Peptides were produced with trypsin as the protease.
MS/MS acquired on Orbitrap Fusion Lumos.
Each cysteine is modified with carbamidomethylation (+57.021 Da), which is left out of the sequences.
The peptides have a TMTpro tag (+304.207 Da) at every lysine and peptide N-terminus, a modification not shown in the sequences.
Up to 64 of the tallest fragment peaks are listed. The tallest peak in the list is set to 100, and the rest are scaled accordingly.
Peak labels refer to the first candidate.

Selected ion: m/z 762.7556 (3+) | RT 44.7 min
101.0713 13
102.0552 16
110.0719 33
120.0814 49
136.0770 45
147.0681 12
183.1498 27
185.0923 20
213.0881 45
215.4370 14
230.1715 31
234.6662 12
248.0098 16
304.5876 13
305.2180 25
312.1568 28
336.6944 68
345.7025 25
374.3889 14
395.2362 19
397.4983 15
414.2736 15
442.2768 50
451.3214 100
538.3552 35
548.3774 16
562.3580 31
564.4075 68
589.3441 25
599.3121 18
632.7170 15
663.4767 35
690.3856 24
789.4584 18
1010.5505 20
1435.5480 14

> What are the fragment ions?
y1 +K (451.3214), y2 +L (564.4075), y3 +V (663.4767), b1 +H (442.2768), b2 +F (589.3441), b3 +T (690.3856), b3^2 (345.7025), b4 +V (789.4584), b4^2 (395.2362), b7^2 +MNY (599.3121), b3-H2O^2 (336.6944), a1 (414.2736), int DP-CO (185.0923), int DP (213.0881), int PDV (312.1568), imm. H (110.0719), imm. F (120.0814), imm. Y (136.0770), whole tag (305.2180)

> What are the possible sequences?
HFTVMNYDPDVVLK (0.99)

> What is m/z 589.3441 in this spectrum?
m/z 589.3441 is due to b2, that is, the first 2 residues (HF), charge 1+.

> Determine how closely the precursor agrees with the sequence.
That is an error of +3.3 ppm, since the calculated m/z is 762.7531.

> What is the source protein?
Tubulin--tyrosine ligase-like protein 12 (Ttll12, Q3UDE2), residues 506 to 519.